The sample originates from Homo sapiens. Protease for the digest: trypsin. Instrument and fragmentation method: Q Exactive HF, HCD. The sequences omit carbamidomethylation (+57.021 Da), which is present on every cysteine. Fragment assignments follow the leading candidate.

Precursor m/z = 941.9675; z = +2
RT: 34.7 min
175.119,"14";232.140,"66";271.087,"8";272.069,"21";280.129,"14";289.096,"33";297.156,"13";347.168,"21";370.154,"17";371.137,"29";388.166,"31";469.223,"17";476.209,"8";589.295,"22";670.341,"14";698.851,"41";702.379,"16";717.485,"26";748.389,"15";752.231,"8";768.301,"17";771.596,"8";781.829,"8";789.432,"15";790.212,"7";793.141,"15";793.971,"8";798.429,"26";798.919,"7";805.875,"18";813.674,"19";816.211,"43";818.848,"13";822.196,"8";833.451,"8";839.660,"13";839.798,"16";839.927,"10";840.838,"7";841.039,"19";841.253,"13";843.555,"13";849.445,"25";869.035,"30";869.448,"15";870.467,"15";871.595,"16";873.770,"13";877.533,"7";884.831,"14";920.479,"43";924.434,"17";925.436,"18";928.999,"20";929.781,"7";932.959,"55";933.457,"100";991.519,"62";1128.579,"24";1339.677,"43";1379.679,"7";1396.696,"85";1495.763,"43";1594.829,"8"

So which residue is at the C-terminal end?
Residue: arginine (R).

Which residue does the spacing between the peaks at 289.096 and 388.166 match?
Delta = 99.070; match: valine (V) (residue mass 99.068).

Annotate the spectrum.
175.119  y1
232.140  y2
271.087  b2-H2O
272.069  b2-NH3
289.096  b2
347.168  y3
370.154  b3-H2O
371.137  b3-NH3
388.166  b3
469.223  b4-H2O
476.209  y4
589.295  y5
670.341  y12^2
698.851  y13^2
702.379  y6
748.389  y14^2
849.445  y7
920.479  y8
932.959  parent-H2O^2
933.457  parent-NH3^2
991.519  y9
1128.579  y10
1339.677  y12
1379.679  y13-NH3
1396.696  y13
1495.763  y14
1594.829  y15

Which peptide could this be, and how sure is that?
QCVVGPNHAAFLLEDGR
Confidence in the match: 99%

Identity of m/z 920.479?
The ion at m/z 920.479 is y8, corresponding to the last 8 residues (AFLLEDGR), charge 1+.

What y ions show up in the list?
y1, y2, y3, y4, y5, y6, y7, y8, y9, y10, y12, y13, y14 and y15.